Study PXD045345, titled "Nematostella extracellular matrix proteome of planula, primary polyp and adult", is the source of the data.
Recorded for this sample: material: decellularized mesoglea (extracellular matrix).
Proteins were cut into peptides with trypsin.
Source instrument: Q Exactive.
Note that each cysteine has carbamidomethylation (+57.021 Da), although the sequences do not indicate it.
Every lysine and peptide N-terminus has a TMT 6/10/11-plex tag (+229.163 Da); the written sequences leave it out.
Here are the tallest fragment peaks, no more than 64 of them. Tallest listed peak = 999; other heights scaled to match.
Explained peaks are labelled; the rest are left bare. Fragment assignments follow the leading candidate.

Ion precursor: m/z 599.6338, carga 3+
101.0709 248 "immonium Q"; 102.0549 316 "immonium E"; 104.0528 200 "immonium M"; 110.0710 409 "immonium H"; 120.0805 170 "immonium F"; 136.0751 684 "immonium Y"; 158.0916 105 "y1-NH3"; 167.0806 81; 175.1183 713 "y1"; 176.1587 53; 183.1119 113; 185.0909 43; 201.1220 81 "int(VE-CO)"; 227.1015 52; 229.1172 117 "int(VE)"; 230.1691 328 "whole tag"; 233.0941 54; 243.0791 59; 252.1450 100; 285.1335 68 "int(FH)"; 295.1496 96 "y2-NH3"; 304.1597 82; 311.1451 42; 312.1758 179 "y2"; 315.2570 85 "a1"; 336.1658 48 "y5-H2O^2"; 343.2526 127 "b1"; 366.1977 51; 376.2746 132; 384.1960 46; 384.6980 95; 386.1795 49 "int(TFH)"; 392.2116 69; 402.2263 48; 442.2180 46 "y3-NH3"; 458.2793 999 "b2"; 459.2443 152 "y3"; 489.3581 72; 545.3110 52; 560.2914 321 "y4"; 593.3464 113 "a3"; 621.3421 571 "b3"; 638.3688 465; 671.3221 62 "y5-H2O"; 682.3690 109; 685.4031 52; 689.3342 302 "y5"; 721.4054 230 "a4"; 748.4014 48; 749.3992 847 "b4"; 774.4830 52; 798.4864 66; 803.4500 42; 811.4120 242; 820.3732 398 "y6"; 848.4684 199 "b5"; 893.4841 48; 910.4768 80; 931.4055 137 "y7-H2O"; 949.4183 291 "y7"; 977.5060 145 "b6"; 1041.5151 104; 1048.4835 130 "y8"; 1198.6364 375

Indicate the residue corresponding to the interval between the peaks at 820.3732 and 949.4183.
The match is glutamate (E): gap 129.0451, residue mass 129.0426.

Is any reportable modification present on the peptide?
None.

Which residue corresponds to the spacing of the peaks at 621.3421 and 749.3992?
Taking the difference yields 128.0571, in agreement with glutamine (Q), residue mass 128.0586.

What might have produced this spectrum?
LDYQVEMETFHR
P(correct): 0.99